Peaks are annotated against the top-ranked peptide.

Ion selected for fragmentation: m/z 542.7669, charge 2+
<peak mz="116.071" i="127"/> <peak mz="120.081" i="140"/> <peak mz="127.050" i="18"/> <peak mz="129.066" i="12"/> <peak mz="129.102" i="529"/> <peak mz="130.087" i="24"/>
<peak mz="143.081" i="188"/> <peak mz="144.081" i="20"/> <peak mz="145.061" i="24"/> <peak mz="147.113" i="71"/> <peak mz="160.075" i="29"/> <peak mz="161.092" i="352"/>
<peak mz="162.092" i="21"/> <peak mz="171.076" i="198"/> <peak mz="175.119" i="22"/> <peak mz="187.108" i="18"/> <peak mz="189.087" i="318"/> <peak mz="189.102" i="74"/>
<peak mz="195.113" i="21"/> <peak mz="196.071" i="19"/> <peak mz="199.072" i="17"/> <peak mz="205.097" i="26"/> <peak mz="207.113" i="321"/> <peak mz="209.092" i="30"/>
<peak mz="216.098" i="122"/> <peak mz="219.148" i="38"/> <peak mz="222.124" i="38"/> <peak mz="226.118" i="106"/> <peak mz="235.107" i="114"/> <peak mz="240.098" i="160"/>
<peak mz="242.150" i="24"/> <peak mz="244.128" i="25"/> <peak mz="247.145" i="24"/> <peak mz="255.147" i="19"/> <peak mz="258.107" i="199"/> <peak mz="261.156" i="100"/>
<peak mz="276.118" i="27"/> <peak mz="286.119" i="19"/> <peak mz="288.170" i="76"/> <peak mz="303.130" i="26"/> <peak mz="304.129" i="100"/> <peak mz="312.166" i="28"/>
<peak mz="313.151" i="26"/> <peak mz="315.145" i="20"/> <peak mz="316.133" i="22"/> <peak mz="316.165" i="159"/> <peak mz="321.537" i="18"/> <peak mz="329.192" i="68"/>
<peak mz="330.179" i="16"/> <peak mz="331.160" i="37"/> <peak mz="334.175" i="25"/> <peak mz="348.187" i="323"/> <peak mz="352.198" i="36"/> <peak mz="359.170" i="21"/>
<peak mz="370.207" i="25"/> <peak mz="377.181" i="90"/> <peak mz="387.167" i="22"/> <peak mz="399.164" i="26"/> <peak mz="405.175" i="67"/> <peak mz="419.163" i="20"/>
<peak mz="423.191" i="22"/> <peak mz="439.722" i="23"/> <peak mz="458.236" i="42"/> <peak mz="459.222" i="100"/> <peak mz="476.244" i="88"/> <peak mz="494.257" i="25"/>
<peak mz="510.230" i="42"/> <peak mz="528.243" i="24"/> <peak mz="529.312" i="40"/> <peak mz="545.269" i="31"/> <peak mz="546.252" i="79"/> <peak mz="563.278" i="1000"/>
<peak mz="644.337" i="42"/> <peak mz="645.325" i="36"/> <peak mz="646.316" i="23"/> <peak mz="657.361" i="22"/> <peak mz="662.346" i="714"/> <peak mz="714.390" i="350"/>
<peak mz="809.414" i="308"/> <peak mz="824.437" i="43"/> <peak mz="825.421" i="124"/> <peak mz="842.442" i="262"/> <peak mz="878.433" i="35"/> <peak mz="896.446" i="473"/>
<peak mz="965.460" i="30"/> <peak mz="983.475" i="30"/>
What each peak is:
120.081: F immonium
129.102: y1-18
130.087: y1-17
147.113: y1
161.092: a2
171.076: b2-18
187.108: internal VS
189.087: b2
207.113: internal SF-28
216.098: internal SQ
219.148: internal FV-28
235.107: internal SF
244.128: y2-17
247.145: internal FV
258.107: b3-18
261.156: y2
276.118: b3
303.130: internal SQS
316.165: internal SFV-18
330.179: y3-18
331.160: y3-17
334.175: internal SFV
348.187: y3
405.175: b4-18
423.191: b4
439.722: y8-18^2+
458.236: y4-18
459.222: y4-17
476.244: y4
545.269: y5-18
546.252: y5-17
563.278: y5
644.337: y6-18
645.325: y6-17
662.346: y6
809.414: y7
878.433: y8-18
896.446: y8
965.460: y9-18
983.475: y9
Candidate: TSSFVSQSNK - very strong
Mods: none
Molecular formula: C45H73N13O18
Theoretical neutral mass: 1083.5197 Da
Precursor error: -0.4 ppm
Intensity explained: 71%
From protein: Polyglutamylase complex subunit TTLL1 (TTLL1, O95922)
Precursor neutral mass: 1083.519 Da

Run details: The sample was taken from Homo sapiens. Proteins were digested with trypsin. Fragmentation used: HCD.